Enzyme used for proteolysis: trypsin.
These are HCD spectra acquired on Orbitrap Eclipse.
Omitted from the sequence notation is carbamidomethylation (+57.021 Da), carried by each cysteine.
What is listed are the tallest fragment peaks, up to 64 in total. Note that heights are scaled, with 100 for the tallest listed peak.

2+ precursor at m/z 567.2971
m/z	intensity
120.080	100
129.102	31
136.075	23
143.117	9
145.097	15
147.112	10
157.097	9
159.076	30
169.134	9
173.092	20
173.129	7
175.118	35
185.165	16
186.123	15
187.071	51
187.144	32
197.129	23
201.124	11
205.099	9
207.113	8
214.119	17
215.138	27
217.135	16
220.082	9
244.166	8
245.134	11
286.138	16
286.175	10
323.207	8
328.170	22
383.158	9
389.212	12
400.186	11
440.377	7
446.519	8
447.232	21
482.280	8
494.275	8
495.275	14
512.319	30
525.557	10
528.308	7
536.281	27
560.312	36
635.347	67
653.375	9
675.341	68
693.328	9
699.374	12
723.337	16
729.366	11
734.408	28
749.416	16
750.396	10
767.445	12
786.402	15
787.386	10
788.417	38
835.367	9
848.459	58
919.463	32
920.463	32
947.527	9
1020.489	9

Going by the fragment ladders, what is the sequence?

A precursor at m/z 567.2971 with charge 2+ means a neutral mass of 1132.580 Da.

Beginning at water plus a proton (19.018), read the y ions from the C-terminus:
y1 175.118: +156.100 = R
y3 389.212: +214.094 = a gap that may be D + V (this step gives no order)
y4 536.281: +147.069 = F
y5 635.347: +99.066 = V
y7 848.459: +213.112 = a gap that may be G + R, or N + V (this step gives no order)
y8 947.527: +99.068 = V
Between the last y ion and the whole peptide (MH+): 186.06 = a gap that may be W, or A + D, or E + G (this step gives no order)

The b ions, taken from the N-terminus, build up from a proton (1.007):
b? 187.071: +186.064 = a gap that may be W, or A + D, or E + G (this step gives no order)
b? 286.138: +99.067 = V
b? 400.186: +114.048 = N

b 400.186 plus y 635.347 differs from the neutral mass plus two protons by 99.06 = V

Sequence with mass gaps: [186.064]VNVVF[214.094]R.

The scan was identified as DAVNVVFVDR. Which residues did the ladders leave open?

186.064 = DA (calculated 186.064)
214.094 = VD (calculated 214.095)
The peptide's calculated mass is 1132.588 Da.

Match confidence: high
Ion assignments: Imm-F (120.080); a2 (159.076); y1 (175.118); b2 (187.071); b3 (286.138); b4-NH3 (383.158); y3 (389.212); b4 (400.186); y4 (536.281); y5 (635.347); y7 (848.459); y8 (947.527)
Probable co-eluting peptide: LTMLDIASNR [z=2] - b2 (215.138); y4 (447.232); y5 (560.312); y6 (675.341); y7 (788.417); y8 (919.463)